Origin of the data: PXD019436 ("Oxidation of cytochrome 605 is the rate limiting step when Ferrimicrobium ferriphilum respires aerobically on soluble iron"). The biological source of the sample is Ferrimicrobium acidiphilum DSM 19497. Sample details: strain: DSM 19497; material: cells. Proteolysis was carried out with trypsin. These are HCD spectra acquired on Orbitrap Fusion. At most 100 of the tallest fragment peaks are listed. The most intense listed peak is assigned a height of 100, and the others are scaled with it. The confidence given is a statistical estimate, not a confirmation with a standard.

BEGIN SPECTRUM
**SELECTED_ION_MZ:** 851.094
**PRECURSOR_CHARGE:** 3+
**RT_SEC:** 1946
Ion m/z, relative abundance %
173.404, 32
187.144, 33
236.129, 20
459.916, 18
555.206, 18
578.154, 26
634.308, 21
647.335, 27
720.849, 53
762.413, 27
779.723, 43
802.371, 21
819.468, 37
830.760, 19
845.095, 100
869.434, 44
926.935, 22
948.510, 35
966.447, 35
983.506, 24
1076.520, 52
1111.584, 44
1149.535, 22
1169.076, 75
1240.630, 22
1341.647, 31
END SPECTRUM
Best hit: TLGKDAIDGHTTTEYEAQINFVK
Assignment confidence: 0.90
Formula: C112H175N29O39
Theoretical neutral mass: 2550.2602 Da
Bond coverage: 10 of 22
Protein: Lipoprotein LprG (FEAC_11590, A0A0D8FUR9)
Neutral mass: 2550.260 Da
Peak labels: 187.144 (a2), 647.335 (b13-H2O++), 720.849 (b14++), 802.371 (b15++), 819.468 (y7), 845.095 (precursor-H2O+++), 869.434 (y15++), 926.935 (y16++), 948.510 (y8), 966.447 (b18++), 1076.520 (y19++), 1111.584 (y9), 1169.076 (y21++), 1240.630 (y10), 1341.647 (y11)